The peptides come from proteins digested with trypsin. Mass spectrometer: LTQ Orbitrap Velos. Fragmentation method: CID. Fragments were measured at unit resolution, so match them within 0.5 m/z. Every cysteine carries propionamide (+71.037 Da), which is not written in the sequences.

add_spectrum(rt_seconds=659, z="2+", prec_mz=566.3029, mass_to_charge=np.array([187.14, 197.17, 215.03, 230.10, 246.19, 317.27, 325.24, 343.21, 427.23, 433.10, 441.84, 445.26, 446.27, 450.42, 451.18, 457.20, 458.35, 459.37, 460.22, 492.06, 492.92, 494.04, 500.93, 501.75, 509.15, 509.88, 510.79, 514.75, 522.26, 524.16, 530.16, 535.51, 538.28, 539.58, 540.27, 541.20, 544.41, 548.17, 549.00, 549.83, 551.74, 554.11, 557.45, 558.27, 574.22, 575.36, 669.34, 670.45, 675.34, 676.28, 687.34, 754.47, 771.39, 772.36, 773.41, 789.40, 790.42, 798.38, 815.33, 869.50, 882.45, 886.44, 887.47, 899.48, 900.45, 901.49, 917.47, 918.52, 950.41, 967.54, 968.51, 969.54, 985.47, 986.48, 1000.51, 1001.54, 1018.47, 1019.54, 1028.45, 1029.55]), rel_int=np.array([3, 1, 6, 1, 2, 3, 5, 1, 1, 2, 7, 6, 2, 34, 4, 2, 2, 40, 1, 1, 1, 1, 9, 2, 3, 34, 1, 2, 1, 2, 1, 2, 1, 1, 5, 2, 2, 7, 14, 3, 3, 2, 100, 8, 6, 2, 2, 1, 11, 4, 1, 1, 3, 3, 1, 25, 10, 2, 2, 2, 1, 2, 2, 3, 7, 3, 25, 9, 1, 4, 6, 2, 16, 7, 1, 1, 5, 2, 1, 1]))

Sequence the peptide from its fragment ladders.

The neutral mass of the precursor (m/z 566.3029, 2+) is 1130.591 Da.

y series, read from the C-terminus, beginning at water plus a proton (19.018):
y2 246.19: +227.17 = maybe A + R, or K/Q + V, or L/I + N; order not shown
y3 317.27: +71.08 = A
y4 445.26: +127.99 = K/Q
y5 574.22: +128.96 = E
y6 675.34: +101.12 = T
y7 789.40: +114.06 = N
y8 917.47: +128.07 = K/Q
y9 1018.47: +101.00 = T
Delta (MH+ - last y): 113.13 = L/I

b ladder from the N-terminus, baseline proton = 1.007:
b2 215.03: +214.02 = maybe D + V, or L/I + T; order not shown
b4 457.20: +242.17 = maybe E + L/I, or K/Q + N; order not shown
b? 886.44: +429.24 = unidentified residues
b? 985.47: +99.03 = V
Delta mass, final b ion to full peptide (MH+ minus water): 128.12 = K/Q

The spectrum matches ITQNTEQAVK, whose calculated mass is 1130.593 Da. These steps cannot tell L from I or K from Q.

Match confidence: very high, 99%
Assigned peaks: precursor-H2O²⁺ (557.45), y8²⁺ (459.37), y9²⁺ (509.88), y8-H2O²⁺ (450.42), y7 (789.40), y8 (917.47), b9 (985.47), y6 (675.34), y7 iso1 (790.42), y8 iso1 (918.52), y9-H2O²⁺ (500.93), b9 iso1 (986.48), y8-NH3 (900.45), y4 (445.26), y5 (574.22), b9-NH3 (968.51), b2 (215.03), b5-H2O (540.27), b3-H2O (325.24), y9 (1018.47), b9-H2O (967.54), y6 iso1 (676.28), y3 (317.27), y7-H2O (771.39), y8-H2O (899.48), a2 (187.14), y8-NH3 iso1 (901.49), b8 (886.44), b4 (457.20), y2 (246.19), b6-H2O (669.34), y5 iso1 (575.36), y4 iso1 (446.27), b8 iso1 (887.47), b9-NH3 iso1 (969.54), y9 iso1 (1019.54), b6-H2O iso1 (670.45)